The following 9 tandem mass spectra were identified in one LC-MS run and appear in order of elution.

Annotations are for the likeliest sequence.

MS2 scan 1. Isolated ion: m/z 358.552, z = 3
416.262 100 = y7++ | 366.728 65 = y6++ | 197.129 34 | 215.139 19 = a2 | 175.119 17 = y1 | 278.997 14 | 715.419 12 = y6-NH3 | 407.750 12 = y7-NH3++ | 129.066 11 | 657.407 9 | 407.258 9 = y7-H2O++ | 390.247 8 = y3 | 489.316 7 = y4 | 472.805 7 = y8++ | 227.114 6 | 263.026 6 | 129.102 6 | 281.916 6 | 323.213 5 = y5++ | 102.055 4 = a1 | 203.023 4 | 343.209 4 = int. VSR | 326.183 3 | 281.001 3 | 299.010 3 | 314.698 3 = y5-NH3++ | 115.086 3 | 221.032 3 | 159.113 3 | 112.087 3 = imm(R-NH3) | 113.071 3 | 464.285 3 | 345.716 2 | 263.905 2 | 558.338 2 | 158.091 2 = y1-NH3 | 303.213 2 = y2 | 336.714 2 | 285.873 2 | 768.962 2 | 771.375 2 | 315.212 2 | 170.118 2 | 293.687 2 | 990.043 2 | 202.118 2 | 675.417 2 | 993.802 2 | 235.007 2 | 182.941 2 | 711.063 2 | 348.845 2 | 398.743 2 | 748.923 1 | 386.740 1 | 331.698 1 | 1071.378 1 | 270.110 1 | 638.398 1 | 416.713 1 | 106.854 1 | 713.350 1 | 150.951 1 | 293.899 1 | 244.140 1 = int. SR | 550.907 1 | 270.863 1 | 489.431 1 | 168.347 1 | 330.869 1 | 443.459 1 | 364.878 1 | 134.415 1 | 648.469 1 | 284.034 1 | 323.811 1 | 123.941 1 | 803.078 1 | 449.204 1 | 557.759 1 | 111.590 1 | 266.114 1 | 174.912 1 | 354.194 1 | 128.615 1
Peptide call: EIVSRVSKR
Certainty: secure, 99%
Mods: none; Formula: C45H84N16O14; Cleavages seen: 8 of 8; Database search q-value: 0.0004; Organism: Homo sapiens

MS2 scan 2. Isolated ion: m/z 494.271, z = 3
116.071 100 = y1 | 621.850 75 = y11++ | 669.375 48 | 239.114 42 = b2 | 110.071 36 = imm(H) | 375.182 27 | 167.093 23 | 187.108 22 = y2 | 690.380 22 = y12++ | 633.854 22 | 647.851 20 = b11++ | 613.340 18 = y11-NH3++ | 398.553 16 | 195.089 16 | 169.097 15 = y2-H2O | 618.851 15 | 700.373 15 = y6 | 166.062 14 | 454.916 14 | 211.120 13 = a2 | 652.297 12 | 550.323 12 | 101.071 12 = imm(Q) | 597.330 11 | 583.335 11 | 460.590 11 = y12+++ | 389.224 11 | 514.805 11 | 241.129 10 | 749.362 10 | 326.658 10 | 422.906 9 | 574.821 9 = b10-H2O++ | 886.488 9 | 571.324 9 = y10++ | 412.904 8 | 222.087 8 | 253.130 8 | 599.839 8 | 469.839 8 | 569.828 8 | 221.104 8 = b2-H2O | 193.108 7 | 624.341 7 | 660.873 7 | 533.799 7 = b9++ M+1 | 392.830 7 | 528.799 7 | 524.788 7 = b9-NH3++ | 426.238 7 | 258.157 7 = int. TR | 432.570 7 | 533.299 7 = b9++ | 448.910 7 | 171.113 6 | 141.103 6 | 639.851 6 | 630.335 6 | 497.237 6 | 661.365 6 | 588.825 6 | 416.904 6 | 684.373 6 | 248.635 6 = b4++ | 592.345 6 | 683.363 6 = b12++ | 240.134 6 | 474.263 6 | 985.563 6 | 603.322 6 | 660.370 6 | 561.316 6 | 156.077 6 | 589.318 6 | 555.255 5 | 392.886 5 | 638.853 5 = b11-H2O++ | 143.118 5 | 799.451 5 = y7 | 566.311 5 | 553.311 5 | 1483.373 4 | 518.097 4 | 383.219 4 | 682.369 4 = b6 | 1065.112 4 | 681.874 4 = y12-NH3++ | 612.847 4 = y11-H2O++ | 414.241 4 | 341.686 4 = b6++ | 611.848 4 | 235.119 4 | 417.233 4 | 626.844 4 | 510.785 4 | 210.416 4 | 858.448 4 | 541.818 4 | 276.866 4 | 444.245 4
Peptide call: THTRVSVQRTQAP
Certainty: secure, 99%
Mods: none; Formula: C61H105N23O20; Cleavages seen: 9 of 12; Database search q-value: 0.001; Organism: Homo sapiens

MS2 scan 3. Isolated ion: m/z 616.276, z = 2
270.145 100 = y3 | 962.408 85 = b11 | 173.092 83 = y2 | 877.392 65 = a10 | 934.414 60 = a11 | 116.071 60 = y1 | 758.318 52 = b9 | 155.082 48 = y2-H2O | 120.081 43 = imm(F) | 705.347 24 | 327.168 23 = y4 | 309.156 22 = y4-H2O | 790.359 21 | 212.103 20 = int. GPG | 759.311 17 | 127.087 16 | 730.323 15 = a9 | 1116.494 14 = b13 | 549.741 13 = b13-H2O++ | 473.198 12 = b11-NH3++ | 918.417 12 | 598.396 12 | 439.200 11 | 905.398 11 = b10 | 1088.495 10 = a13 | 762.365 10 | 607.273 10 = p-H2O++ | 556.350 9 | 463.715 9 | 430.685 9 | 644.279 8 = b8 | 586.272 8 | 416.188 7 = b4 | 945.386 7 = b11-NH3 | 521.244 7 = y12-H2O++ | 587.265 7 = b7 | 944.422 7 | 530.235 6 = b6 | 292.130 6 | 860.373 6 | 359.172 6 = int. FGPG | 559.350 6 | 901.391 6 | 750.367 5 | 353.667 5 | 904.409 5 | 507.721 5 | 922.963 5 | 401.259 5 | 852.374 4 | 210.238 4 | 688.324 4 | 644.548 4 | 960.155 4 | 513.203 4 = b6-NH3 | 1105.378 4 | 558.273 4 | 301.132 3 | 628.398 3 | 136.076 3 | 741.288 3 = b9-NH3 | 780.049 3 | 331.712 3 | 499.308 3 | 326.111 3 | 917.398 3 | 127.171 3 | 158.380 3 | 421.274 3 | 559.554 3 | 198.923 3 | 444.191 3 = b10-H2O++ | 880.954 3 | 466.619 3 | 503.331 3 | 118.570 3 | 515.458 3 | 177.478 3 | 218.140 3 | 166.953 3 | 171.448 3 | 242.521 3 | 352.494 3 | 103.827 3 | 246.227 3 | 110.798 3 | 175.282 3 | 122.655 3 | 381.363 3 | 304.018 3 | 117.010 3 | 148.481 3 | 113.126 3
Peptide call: GDSRGGGGNFGPGP
Certainty: secure, 99%
Mods: none; Formula: C50H74N18O19; Cleavages seen: 9 of 13; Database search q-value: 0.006; Organism: Homo sapiens

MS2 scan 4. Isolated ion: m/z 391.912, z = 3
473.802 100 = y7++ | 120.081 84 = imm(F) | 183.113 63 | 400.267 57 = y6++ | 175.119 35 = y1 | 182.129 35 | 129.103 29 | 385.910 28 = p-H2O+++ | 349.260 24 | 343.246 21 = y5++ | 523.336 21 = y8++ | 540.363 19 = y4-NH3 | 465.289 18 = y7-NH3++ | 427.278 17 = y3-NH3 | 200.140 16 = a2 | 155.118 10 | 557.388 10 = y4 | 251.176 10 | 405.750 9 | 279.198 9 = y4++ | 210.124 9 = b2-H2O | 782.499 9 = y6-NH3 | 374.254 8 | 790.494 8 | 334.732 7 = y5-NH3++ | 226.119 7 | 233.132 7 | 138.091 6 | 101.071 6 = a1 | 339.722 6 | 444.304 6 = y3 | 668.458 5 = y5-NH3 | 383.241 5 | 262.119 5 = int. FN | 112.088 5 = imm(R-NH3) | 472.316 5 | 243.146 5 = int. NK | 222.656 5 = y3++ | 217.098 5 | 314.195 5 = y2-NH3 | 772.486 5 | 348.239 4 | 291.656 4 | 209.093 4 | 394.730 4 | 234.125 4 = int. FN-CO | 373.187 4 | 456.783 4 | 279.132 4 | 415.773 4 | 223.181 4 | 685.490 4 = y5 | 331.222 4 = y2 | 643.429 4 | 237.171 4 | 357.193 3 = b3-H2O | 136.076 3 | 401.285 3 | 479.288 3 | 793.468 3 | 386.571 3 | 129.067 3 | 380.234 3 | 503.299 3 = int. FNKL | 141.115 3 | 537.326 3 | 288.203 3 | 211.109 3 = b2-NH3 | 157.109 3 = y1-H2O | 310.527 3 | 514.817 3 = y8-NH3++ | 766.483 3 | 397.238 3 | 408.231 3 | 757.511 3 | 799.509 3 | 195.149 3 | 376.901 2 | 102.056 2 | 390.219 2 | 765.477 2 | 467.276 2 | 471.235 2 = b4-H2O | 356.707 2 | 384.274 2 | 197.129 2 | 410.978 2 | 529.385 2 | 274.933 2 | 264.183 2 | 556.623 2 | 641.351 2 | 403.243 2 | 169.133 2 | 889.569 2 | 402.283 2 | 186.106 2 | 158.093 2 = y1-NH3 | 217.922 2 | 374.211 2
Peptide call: QVFNKLIRR
Certainty: secure, 99%
Mods: none; Formula: C53H92N18O12; Cleavages seen: 8 of 8; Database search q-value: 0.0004

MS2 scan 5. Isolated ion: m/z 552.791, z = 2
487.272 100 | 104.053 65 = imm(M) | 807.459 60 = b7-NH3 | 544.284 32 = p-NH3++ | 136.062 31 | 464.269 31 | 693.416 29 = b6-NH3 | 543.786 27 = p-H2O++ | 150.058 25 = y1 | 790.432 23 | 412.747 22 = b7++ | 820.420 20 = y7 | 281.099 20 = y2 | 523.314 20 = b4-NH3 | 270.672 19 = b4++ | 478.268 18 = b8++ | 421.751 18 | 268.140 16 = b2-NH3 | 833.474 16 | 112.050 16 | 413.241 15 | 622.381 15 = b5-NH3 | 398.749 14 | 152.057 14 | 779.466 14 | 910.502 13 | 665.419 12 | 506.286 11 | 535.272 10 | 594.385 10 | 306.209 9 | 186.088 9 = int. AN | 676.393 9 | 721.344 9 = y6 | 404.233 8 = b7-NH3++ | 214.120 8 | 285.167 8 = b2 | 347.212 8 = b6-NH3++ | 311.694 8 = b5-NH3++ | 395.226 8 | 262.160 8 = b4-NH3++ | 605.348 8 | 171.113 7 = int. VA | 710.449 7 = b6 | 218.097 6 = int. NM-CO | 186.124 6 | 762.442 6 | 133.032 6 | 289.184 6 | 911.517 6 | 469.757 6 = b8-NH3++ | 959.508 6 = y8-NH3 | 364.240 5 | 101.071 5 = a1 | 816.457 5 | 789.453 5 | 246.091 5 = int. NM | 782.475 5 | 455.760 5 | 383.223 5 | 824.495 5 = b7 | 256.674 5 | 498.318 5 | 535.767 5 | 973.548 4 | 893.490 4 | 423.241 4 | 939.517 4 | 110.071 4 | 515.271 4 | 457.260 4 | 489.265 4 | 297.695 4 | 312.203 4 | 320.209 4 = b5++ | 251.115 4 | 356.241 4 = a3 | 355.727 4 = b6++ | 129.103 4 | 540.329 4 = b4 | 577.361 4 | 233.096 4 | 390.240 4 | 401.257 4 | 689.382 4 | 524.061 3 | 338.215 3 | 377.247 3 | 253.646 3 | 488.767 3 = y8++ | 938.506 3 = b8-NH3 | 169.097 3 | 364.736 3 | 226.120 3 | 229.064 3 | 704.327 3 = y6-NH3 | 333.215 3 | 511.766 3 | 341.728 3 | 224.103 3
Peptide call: QRVRVANMM
Certainty: secure, 99%
Mods: none; Formula: C44H81N17O12S2; Cleavages seen: 8 of 8; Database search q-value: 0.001; Organism: Homo sapiens

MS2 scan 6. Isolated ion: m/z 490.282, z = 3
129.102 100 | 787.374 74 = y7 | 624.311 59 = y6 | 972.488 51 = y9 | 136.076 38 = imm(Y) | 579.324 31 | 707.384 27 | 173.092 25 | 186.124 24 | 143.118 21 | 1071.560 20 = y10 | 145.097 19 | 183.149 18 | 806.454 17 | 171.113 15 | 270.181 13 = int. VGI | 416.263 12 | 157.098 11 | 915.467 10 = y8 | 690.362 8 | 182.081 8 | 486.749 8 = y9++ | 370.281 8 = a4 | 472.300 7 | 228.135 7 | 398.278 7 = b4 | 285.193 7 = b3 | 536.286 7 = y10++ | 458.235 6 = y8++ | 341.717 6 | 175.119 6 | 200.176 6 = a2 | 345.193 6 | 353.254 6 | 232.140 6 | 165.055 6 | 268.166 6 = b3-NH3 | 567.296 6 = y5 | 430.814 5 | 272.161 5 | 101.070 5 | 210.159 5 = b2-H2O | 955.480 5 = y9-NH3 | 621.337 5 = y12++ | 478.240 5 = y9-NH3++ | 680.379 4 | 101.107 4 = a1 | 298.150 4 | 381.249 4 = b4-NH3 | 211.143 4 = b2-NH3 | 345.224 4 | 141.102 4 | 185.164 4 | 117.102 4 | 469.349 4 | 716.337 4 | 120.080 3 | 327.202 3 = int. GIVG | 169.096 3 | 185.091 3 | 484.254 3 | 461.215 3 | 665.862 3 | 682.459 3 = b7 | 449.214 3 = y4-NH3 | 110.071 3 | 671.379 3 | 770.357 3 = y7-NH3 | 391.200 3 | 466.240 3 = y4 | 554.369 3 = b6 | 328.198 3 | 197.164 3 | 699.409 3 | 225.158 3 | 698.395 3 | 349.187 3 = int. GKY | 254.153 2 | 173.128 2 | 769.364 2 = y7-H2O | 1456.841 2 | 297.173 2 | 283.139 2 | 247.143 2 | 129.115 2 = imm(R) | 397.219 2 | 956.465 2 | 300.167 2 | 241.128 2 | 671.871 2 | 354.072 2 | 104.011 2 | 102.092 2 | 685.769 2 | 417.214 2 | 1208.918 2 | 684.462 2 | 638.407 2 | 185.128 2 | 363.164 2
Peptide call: KVGIVGKYGTRYGA
Certainty: secure, 99%
Mods: none; Formula: C67H109N19O18; Cleavages seen: 9 of 13; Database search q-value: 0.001; Organism: Homo sapiens

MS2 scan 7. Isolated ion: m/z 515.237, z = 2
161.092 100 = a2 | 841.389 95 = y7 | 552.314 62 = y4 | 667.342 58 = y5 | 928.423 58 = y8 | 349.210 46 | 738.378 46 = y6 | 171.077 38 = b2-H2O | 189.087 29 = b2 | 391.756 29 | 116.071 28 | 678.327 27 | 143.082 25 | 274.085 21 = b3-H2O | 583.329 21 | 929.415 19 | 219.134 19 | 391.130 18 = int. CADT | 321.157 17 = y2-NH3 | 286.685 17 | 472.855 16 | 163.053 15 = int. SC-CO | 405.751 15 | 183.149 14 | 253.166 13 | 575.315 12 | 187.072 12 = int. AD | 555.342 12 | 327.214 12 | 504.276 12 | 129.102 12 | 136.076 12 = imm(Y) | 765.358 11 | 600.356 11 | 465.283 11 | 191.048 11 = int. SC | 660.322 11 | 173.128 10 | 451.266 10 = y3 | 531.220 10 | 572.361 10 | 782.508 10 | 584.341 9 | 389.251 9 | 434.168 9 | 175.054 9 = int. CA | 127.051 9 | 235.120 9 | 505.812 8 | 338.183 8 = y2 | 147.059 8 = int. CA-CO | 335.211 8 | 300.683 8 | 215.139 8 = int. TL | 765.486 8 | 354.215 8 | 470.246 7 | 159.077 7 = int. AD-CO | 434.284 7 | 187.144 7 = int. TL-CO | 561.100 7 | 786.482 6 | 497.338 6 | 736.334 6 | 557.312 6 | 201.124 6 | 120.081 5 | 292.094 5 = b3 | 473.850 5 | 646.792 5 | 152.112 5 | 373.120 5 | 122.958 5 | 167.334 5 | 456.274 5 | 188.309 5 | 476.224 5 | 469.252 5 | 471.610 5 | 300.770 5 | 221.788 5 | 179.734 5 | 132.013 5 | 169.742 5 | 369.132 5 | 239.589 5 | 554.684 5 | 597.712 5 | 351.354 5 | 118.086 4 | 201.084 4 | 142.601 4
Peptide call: TSCADTLRY
Certainty: secure, 99%
Mods: none; Formula: C42H68N12O16S; Cleavages seen: 7 of 8; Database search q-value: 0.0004; Organism: Homo sapiens

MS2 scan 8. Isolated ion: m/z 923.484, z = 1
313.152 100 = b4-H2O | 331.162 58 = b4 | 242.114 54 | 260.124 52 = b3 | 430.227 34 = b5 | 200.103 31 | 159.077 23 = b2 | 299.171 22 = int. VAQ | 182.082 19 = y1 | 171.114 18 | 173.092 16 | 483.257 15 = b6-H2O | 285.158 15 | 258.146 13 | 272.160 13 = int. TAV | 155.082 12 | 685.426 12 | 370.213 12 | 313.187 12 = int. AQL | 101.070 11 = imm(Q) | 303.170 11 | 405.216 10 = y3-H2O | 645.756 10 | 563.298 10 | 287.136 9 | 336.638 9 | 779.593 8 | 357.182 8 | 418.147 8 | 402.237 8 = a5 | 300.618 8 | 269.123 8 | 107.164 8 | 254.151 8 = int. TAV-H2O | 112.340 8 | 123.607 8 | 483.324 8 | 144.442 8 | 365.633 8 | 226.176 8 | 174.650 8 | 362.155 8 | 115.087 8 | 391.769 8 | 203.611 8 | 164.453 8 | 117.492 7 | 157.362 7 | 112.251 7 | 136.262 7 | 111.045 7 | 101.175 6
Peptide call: SATAVAQLY
Certainty: secure, 99%
Mods: none; Formula: C41H66N10O14; Cleavages seen: 5 of 8; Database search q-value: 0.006

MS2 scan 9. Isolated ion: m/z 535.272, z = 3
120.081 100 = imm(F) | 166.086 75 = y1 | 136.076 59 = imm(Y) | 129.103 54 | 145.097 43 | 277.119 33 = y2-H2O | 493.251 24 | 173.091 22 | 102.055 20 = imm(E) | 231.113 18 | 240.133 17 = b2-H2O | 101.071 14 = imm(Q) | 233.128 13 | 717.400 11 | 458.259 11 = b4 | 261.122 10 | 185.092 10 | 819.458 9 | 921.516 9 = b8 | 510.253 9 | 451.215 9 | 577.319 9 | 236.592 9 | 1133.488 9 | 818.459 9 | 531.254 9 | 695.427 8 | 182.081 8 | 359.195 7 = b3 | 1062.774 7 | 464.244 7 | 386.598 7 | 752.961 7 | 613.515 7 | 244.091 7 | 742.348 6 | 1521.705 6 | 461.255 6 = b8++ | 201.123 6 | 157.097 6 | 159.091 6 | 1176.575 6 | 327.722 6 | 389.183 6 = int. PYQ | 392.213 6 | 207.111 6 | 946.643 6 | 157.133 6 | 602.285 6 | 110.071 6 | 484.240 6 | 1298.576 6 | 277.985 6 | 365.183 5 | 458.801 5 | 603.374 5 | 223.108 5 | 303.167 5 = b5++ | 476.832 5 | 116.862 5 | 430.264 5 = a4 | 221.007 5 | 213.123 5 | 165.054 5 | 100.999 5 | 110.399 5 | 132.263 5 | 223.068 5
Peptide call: KETVFTKSPYQEF
Certainty: probable, 90%
Mods: none; Formula: C75H110N16O23; Cleavages seen: 5 of 12; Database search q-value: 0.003; Organism: Homo sapiens

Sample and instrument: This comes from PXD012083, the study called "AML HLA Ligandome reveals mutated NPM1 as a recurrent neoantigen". Sample organism: Homo sapiens. Experimental condition: material: peripheral blood mononuclear cells; clinical group: acute myeloid leukemia; extract: HLA-bound peptides (immunoprecipitation). These peptides were analyzed without prior protease digestion. Fragment ions were generated by HCD.